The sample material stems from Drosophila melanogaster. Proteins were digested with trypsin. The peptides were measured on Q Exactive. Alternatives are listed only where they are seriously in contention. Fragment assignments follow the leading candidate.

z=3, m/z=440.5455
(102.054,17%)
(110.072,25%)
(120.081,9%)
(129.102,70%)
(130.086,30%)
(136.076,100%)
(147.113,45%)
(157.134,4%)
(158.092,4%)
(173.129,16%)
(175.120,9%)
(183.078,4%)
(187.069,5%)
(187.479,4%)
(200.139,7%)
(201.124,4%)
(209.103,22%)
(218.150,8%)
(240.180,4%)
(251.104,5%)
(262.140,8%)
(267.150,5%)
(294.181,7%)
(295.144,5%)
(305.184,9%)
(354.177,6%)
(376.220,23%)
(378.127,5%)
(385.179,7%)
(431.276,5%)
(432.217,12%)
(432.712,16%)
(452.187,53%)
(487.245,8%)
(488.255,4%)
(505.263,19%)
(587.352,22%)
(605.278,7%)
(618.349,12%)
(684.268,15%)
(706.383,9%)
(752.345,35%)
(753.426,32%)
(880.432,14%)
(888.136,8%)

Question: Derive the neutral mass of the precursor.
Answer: A neutral mass of 1318.615 Da follows from (m/z − 1.00728) × 3.

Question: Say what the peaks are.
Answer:
136.076: Imm-Y
129.102: y1-H2O
452.187: b4
147.113: y1
130.086: y1-NH3
110.072: Imm-H
376.220: y4
209.103: b2
505.263: y5
102.054: Imm-E
684.268: b6-H2O
618.349: y6
305.184: y3
218.150: y2
200.139: y2-H2O
251.104: internal YS
201.124: y2-NH3

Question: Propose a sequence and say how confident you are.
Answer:
- HAQDYSLEASAK (confident, 99%)

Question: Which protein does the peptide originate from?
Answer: Apolipophorins (apolpp, Q9V496), residues 1296 to 1307.